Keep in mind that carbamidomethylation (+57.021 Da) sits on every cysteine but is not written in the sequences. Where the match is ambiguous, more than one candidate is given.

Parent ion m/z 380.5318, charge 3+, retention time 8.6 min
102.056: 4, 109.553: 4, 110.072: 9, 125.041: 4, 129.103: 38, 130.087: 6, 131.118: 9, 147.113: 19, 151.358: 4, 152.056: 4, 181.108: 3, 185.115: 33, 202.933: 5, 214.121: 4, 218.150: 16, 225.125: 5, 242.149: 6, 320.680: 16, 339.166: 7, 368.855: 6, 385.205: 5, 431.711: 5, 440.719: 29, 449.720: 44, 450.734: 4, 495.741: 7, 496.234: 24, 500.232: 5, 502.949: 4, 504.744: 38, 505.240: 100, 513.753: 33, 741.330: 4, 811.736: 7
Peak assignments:
* 505.24 = y8-17(2+)
* 449.72 = y7(2+)
* 504.74 = y8-18(2+)
* 129.10 = y1-18
* 513.75 = y8(2+)
* 440.72 = y7-18(2+)
* 147.11 = y1
* 218.15 = y2
* 320.68 = y5(2+)
* 110.07 = imm. H
* 242.15 = b2
* 130.09 = y1-17
* 500.23 = b4
* 225.13 = b2-17
* 385.21 = y6(2+)
* 102.06 = imm. E
Putative IDs:
* IQEEHREAK	very high, 99%
PTMs: none; Molecular formula: C47H78N16O17; Error: +0.4 ppm; Matched intensity: 73%; Cleavages seen: 6 of 8; Species: Homo sapiens

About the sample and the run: The sample was sourced from Homo sapiens. Recorded for this sample: strain: HEK293T; medium: DMEM with 10% fetal calf serum and 2 mM glutamine; method: Q Exactive, HCD, label-free. Proteins were digested with trypsin. Ion dissociation was performed by HCD.